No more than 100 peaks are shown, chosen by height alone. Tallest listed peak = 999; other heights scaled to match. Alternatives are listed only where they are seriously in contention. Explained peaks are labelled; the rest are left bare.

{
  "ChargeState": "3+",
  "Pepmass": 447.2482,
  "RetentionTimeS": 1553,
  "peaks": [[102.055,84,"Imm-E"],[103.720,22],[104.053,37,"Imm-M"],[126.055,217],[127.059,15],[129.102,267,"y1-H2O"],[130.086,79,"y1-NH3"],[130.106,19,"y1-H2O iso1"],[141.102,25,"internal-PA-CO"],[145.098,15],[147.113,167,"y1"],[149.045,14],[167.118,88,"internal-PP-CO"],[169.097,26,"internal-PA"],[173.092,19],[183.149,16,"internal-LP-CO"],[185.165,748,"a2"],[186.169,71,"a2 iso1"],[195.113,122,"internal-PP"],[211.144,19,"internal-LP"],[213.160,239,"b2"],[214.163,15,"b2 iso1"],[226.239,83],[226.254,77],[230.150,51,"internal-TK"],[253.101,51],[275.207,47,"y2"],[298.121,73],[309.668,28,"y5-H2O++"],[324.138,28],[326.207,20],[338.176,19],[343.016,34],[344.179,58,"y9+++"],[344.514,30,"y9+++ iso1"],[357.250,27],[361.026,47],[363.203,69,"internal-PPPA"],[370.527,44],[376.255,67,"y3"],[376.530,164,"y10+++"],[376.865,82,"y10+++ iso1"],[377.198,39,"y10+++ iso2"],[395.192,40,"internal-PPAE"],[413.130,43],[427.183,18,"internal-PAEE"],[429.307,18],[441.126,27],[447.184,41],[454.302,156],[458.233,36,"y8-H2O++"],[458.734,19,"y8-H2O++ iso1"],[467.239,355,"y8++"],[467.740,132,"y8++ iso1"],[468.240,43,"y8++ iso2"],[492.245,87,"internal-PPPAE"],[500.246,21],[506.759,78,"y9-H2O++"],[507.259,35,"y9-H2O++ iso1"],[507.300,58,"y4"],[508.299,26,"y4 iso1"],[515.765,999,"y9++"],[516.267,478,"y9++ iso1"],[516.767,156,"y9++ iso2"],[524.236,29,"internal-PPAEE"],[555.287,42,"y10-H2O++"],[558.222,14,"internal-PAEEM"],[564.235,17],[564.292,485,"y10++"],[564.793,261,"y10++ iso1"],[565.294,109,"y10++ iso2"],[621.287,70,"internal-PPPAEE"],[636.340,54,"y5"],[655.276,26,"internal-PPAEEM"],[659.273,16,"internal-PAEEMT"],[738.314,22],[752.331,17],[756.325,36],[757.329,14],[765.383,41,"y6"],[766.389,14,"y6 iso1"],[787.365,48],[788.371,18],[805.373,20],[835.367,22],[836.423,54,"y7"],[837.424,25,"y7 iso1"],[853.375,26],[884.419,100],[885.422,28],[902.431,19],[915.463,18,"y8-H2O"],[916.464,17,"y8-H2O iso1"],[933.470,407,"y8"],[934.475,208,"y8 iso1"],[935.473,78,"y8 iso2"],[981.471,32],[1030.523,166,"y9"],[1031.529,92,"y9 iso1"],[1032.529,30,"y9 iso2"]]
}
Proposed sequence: VLPPPAEEMTKK, firm
Modifications: none
Theoretical neutral mass: 1338.7217 Da
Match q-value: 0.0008
Neutral mass: 1338.723 Da
Residues whose order the peaks leave open: V1-L2

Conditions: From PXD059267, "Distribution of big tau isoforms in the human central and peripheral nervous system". In terms of species, the sample is from Homo sapiens. For digestion, trypsin was used. Fragmentation was carried out by HCD, with Orbitrap Exploris 480 as the instrument.